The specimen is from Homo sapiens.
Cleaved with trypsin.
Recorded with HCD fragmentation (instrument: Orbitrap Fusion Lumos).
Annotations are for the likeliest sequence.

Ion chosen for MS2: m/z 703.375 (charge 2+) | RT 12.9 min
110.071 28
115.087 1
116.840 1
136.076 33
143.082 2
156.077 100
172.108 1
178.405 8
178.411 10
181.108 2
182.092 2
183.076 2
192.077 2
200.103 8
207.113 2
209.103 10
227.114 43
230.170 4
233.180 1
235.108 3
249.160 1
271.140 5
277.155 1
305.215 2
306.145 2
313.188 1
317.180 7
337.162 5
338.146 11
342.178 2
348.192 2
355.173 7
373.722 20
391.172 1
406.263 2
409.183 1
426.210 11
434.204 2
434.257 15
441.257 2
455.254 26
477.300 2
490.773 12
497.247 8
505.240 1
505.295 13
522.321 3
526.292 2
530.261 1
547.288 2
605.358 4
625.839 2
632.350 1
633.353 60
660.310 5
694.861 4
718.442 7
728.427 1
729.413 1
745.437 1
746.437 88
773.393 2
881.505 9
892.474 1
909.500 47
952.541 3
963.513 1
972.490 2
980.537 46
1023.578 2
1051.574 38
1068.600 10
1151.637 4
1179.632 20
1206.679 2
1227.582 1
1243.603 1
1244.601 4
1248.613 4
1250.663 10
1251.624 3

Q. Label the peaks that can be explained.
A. 156.08 (y1 +H), 227.11 (y2 +A), 355.17 (y3 +Q), 426.21 (y4 +A), 497.25 (y5 +A), 660.31 (y6 +Y), 773.39 (y7 +L), 972.49 (y9 +AQ), 434.26 (b1 +[TMTpro]-E), 505.30 (b2 +A), 633.35 (b3 +Q), 746.44 (b4 +L), 909.50 (b5 +Y), 980.54 (b6 +A), 1051.57 (b7 +A), 1179.63 (b8 +Q), 1250.66 (b9 +A), 209.10 (y2-H2O), 337.16 (y3-H2O), 338.15 (y3-NH3), 409.18 (y4-NH3), 728.43 (b4-H2O), 729.41 (b4-NH3), 892.47 (b5-NH3), 963.51 (b6-NH3), 406.26 (a1), 477.30 (a2), 605.36 (a3), 718.44 (a4), 881.51 (a5), 952.54 (a6), 1023.58 (a7), 1151.64 (a8), 694.86 (p-NH3²⁺), 115.09 (internal AA-CO), 143.08 (internal AA), 172.11 (internal AQ-CO), 200.10 (internal AQ), 207.11 (internal YA-CO), 235.11 (internal YA), 249.16 (internal LY-CO), 271.14 (internal AAQ), 277.16 (internal LY), 306.15 (internal YAA), 313.19 (internal AQL), 342.18 (internal AAQA), 348.19 (internal LYA), 434.20 (internal YAAQ), 110.07 (imm(H)), 136.08 (imm(Y)), 305.22 (whole tag)

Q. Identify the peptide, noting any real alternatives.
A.
1. [TMTpro]-EAQLYAAQAH: secure, 99%

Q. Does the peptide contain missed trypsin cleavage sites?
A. No.

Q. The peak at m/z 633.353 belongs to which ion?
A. The ion b3 gives the peak at m/z 633.353; it corresponds to the first 3 residues (EAQ), charge 1+.